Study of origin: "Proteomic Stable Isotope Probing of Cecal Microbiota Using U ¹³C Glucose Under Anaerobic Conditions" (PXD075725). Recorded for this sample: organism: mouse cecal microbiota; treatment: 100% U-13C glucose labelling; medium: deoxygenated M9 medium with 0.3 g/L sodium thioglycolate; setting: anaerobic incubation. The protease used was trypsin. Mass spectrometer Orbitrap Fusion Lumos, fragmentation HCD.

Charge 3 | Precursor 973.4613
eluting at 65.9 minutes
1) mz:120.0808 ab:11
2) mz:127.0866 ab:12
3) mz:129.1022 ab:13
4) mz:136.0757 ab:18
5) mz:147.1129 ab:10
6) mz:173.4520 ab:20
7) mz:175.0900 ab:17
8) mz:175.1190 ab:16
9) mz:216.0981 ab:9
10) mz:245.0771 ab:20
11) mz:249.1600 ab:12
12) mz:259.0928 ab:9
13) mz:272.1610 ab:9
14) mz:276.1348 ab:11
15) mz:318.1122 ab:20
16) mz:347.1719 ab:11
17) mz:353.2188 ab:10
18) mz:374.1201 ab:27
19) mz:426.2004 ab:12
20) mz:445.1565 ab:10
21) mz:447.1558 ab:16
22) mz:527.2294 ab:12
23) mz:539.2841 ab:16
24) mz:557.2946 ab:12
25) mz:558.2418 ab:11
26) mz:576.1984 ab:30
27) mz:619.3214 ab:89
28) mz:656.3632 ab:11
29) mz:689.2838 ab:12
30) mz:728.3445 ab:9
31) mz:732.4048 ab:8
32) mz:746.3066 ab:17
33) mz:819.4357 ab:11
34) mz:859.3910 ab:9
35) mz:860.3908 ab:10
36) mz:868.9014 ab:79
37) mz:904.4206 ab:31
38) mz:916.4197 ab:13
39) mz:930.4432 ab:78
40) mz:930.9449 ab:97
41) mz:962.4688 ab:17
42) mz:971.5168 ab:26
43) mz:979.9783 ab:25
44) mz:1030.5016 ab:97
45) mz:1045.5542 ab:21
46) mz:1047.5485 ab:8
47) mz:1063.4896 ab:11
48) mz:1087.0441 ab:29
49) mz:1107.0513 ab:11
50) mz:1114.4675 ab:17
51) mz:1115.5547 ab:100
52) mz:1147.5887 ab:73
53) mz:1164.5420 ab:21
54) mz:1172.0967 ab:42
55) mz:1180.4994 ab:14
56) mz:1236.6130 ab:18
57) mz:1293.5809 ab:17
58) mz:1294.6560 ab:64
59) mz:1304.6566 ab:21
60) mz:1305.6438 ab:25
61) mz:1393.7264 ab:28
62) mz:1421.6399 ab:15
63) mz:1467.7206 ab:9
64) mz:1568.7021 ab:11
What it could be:
#1 AMDEELGITVPVALHLDHGTYEGC[Carbamidomethyl]YK [fairly high]
Modifications: carbamidomethylation on C24
Chemical formula: C128H196N32O42S2
Explained intensity: 47%
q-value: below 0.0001
Measured neutral mass: 2917.362 Da
Marked peaks:
1) mz:120.0808 ab:11 (unknown)
2) mz:127.0866 ab:12 (unknown)
3) mz:129.1022 ab:13 (y1-H2O)
4) mz:136.0757 ab:18 (immonium Y)
5) mz:147.1129 ab:10 (y1)
6) mz:173.4520 ab:20 (unknown)
7) mz:175.0900 ab:17 (a2)
8) mz:175.1190 ab:16 (unknown)
9) mz:216.0981 ab:9 (unknown)
10) mz:245.0771 ab:20 (unknown)
11) mz:249.1600 ab:12 (unknown)
12) mz:259.0928 ab:9 (unknown)
13) mz:272.1610 ab:9 (internal-GIT)
14) mz:276.1348 ab:11 (unknown)
15) mz:318.1122 ab:20 (b3)
16) mz:347.1719 ab:11 (unknown)
17) mz:353.2188 ab:10 (unknown)
18) mz:374.1201 ab:27 (internal-DEE)
19) mz:426.2004 ab:12 (unknown)
20) mz:445.1565 ab:10 (unknown)
21) mz:447.1558 ab:16 (b4)
22) mz:527.2294 ab:12 (y4)
23) mz:539.2841 ab:16 (unknown)
24) mz:557.2946 ab:12 (unknown)
25) mz:558.2418 ab:11 (unknown)
26) mz:576.1984 ab:30 (b5)
27) mz:619.3214 ab:89 (unknown)
28) mz:656.3632 ab:11 (unknown)
29) mz:689.2838 ab:12 (b6)
30) mz:728.3445 ab:9 (unknown)
31) mz:732.4048 ab:8 (unknown)
32) mz:746.3066 ab:17 (b7)
33) mz:819.4357 ab:11 (unknown)
34) mz:859.3910 ab:9 (b8)
35) mz:860.3908 ab:10 (b8 13C)
36) mz:868.9014 ab:79 (unknown)
37) mz:904.4206 ab:31 (unknown)
38) mz:916.4197 ab:13 (unknown)
39) mz:930.4432 ab:78 (y16²⁺)
40) mz:930.9449 ab:97 (y16²⁺ 13C)
41) mz:962.4688 ab:17 (unknown)
42) mz:971.5168 ab:26 (unknown)
43) mz:979.9783 ab:25 (y17²⁺)
44) mz:1030.5016 ab:97 (y18²⁺)
45) mz:1045.5542 ab:21 (unknown)
46) mz:1047.5485 ab:8 (unknown)
47) mz:1063.4896 ab:11 (unknown)
48) mz:1087.0441 ab:29 (y19²⁺)
49) mz:1107.0513 ab:11 (y20-NH3²⁺)
50) mz:1114.4675 ab:17 (y9)
51) mz:1115.5547 ab:100 (y20²⁺)
52) mz:1147.5887 ab:73 (unknown)
53) mz:1164.5420 ab:21 (unknown)
54) mz:1172.0967 ab:42 (y21²⁺)
55) mz:1180.4994 ab:14 (unknown)
56) mz:1236.6130 ab:18 (y22²⁺)
57) mz:1293.5809 ab:17 (unknown)
58) mz:1294.6560 ab:64 (unknown)
59) mz:1304.6566 ab:21 (unknown)
60) mz:1305.6438 ab:25 (unknown)
61) mz:1393.7264 ab:28 (unknown)
62) mz:1421.6399 ab:15 (unknown)
63) mz:1467.7206 ab:9 (unknown)
64) mz:1568.7021 ab:11 (unknown)